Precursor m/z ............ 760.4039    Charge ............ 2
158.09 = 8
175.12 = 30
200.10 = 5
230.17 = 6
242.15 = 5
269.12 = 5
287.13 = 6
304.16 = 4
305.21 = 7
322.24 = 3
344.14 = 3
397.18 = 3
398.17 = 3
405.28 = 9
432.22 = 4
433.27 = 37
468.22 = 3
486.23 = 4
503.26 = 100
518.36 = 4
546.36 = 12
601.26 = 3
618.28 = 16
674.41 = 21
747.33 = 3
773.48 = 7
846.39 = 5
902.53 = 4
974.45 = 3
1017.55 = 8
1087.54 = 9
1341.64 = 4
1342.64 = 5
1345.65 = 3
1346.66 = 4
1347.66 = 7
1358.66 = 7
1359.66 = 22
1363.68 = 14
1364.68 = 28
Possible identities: {"(tmtpro)-QLQVEDAQER": 0.99}
Calculated mass: 1518.7963 Da | Backbone bonds with an ion: 9 of 9 | Precursor neutral mass: 1518.793 Da | Residues whose order the peaks leave open: none
Ion assignments:
158.09	y1-NH3
175.12	y1
200.10	AQ internal
242.15	LQ internal
287.13	y2-NH3
304.16	y2
305.21	whole tag
344.14	VED internal
405.28	a1
432.22	y3
433.27	b1
486.23	y4-NH3
503.26	y4
518.36	a2
546.36	b2
601.26	y5-NH3
618.28	y5
674.41	b3
747.33	y6
773.48	b4
846.39	y7
902.53	b5
974.45	y8
1017.55	b6
1087.54	y9

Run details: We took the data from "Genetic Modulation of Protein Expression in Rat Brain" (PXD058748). The sample is from Rattus norvegicus. Conditions of this sample: material: whole brain. The sample was digested using trypsin. Spectra were recorded on Orbitrap Fusion using HCD fragmentation.